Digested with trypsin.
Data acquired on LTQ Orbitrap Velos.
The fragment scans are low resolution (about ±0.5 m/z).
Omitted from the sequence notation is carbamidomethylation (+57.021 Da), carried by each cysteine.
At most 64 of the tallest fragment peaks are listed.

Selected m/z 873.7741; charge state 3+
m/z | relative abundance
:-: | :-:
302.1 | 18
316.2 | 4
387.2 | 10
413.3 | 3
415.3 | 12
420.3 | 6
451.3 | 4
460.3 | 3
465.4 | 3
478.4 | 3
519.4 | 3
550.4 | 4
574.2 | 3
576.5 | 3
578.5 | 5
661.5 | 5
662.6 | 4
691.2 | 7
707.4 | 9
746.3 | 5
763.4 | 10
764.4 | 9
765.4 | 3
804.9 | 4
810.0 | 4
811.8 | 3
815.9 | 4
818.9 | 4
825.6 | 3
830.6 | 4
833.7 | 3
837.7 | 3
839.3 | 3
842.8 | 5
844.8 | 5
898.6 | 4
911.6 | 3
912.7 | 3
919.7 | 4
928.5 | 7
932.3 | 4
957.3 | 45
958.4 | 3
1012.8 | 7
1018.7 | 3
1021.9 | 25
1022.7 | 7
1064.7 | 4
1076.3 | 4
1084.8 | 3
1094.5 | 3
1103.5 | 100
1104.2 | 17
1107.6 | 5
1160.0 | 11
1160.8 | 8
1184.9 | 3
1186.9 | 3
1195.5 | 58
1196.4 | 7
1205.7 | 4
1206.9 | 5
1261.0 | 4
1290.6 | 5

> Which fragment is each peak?
420.3 [y4], 661.5 [y6], 928.5 [y16²⁺], 957.3 [y17²⁺], 1021.9 [y18²⁺], 1103.5 [y19²⁺], 1160.0 [y20²⁺], 1195.5 [y21²⁺], 302.1 [b3], 415.3 [b4], 578.5 [b5], 707.4 [b6], 911.6 [b8], 898.6 [b16²⁺], 316.2 [y3-NH3], 387.2 [a4]

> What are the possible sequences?
VMAIYEGFTVQNEANKYQLSVSK (prob. 99%)

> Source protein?
Fibrinogen beta chain (JEQ12_007054, A0A836CUX2), residues 355 to 377; it is shared, with other genes numbering 1.

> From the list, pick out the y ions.
y4, y6, y16, y17, y18, y19, y20 and y21.